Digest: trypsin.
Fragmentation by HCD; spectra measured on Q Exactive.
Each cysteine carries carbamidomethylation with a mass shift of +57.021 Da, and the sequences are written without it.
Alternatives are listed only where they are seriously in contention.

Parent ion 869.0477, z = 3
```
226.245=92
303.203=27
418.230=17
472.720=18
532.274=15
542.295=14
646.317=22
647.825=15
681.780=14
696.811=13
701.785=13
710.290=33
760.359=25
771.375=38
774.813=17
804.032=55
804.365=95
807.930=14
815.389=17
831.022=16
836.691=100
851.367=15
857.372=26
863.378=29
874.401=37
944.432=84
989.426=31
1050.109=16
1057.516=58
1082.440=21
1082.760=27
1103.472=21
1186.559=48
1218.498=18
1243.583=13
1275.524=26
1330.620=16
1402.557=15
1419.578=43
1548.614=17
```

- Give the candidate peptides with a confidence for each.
  #1 KVEGQTGDEIEGSGDNDNNNNDGVK (very high, 99%)

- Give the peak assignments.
  944.432	b9
1057.516	b10
1186.559	b11
1419.578	y14
874.401	y8
710.290	y14++
989.426	y9
863.378	prec-NH3+++
303.203	y3
1275.524	y12
857.372	y8-NH3
760.359	y7
646.317	y6
1103.472	y10
472.720	b9++
1218.498	y11
815.389	b8
418.230	y4
774.813	y15++
1548.614	y15
1330.620	b13
1402.557	y14-NH3
532.274	y5
542.295	b5
681.780	y13++
1243.583	b12

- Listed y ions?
  y3, y4, y5, y6, y7, y8, y9, y10, y11, y12, y13, y14 and y15.

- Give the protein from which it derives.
  KAT8 regulatory NSL complex subunit 2 (At1g05860, A0A384KCR8), residues 125 to 149.

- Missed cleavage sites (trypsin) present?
  Yes; the enzyme missed 1, after K1.